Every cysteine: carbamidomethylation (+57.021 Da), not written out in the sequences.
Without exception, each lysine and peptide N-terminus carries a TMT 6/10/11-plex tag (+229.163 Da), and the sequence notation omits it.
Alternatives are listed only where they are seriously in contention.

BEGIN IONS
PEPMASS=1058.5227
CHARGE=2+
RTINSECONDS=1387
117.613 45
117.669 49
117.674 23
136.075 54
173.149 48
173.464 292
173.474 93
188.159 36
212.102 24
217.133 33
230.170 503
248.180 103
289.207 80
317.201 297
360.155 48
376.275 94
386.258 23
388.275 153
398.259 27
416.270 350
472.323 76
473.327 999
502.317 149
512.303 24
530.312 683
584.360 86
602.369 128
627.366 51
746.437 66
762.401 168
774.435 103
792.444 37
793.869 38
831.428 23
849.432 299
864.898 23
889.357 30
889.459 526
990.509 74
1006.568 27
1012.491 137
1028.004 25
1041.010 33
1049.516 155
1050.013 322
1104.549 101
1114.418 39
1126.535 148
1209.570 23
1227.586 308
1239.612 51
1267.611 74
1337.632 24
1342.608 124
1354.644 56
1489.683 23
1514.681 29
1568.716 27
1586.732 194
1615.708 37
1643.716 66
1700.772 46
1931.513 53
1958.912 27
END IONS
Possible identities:
1. SVNPFDTNYSCEPK, probability 0.99
PTMs: only the fixed ones; Chemical formula: C87[13C]8H144N20[15N]2O30S; Monoisotopic mass: 2115.0349 Da; Share of listed intensity explained: 85%; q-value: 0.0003; Source protein: adenosine deaminase (CTHT_0041000, G0SA49); Taxon: Chaetomium thermophilum; Observed mass: 2115.031 Da; Order not shown by the fragments: none
Identified fragments: 136.075 (immonium Y) | 212.102 (internal NP) | 230.170 (intact tag) | 289.207 (a1) | 317.201 (b1) | 360.155 (internal PFD) | 376.275 (y1) | 388.275 (a2) | 398.259 (b2-H2O) | 416.270 (b2) | 473.327 (y2) | 502.317 (a3) | 512.303 (b3-H2O) | 530.312 (b3) | 584.360 (y3-H2O) | 602.369 (y3) | 627.366 (b4) | 746.437 (a5) | 762.401 (y4) | 774.435 (b5) | 793.869 (y11 2+) | 831.428 (y5-H2O) | 849.432 (y5) | 889.459 (b6) | 990.509 (b7) | 1012.491 (y6) | 1049.516 (prec-H2O 2+) | 1050.013 (prec-NH3 2+) | 1104.549 (b8) | 1126.535 (y7) | 1209.570 (y8-H2O) | 1227.586 (y8) | 1239.612 (a9) | 1267.611 (b9) | 1342.608 (y9) | 1354.644 (b10) | 1489.683 (y10) | 1514.681 (b11) | 1568.716 (y11-H2O) | 1586.732 (y11) | 1643.716 (b12) | 1700.772 (y12)

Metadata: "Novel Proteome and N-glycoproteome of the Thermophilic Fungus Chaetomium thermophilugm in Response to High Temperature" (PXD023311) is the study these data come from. Species sampled: Thermochaetoides thermophila. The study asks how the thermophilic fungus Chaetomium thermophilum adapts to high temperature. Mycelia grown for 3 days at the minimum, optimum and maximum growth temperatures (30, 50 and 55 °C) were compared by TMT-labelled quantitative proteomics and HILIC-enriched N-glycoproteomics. Enzyme used for proteolysis: trypsin. Instrument = Q Exactive Plus; fragmentation = HCD.